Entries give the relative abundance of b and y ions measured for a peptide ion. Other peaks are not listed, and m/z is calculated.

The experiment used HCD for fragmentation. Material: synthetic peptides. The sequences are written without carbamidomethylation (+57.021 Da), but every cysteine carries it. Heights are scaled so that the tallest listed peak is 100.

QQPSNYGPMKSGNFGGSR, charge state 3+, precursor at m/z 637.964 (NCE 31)
1. [828.383 100] <y16++>
2. [781.359 37] <y8>
3. [175.119 23] <y1>
4. [597.788 23] <y12++>
5. [779.857 18] <y15++>
6. [679.320 16] <y13++>
7. [569.277 15] <y11++>
8. [694.327 13] <y7>
9. [736.341 13] <y14++>
10. [257.124 12] <b2>
11. [909.454 12] <y9>
12. [1137.547 11] <y11>
13. [1194.568 11] <y12>
14. [376.194 8] <y4>
15. [523.262 8] <y5>
16. [455.230 6] <y9++>
17. [1040.494 3] <y10>

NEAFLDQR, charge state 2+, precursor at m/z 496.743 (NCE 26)
1. [749.394 100] <y6>
2. [244.093 74] <b2>
3. [678.357 69] <y5>
4. [303.178 47] <y2>
5. [315.130 42] <b3>
6. [531.289 39] <y4>
7. [418.204 25] <y3>
8. [462.198 6] <b4>
9. [339.682 5] <y5++>
10. [175.119 3] <y1>
11. [878.437 3] <y7>
12. [375.201 1] <y6++>

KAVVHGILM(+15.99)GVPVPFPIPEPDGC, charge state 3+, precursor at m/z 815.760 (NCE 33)
1. [448.150 100] <y4>
2. [674.245 45] <y6>
3. [179.048 25] <y1>
4. [236.070 22] <y2>
5. [561.329 15] <b11++>
6. [1121.650 11] <b11>
7. [511.794 10] <b10++>
8. [351.097 8] <y3>
9. [609.855 8] <b12++>
10. [659.389 7] <b13++>
11. [1317.771 6] <b13>
12. [535.335 5] <b5>
13. [705.441 4] <b7>
14. [884.382 4] <y8>
15. [592.357 3] <b6>
16. [781.450 3] <b15++>
17. [818.525 3] <b8>
18. [1022.582 3] <b10>
19. [1128.503 3] <y10>
20. [398.276 2] <b4>
21. [483.284 2] <b9++>
22. [577.192 2] <y5>
23. [707.916 2] <b14++>
24. [829.976 2] <b16++>
25. [965.560 2] <b9>
26. [353.224 1] <b7++>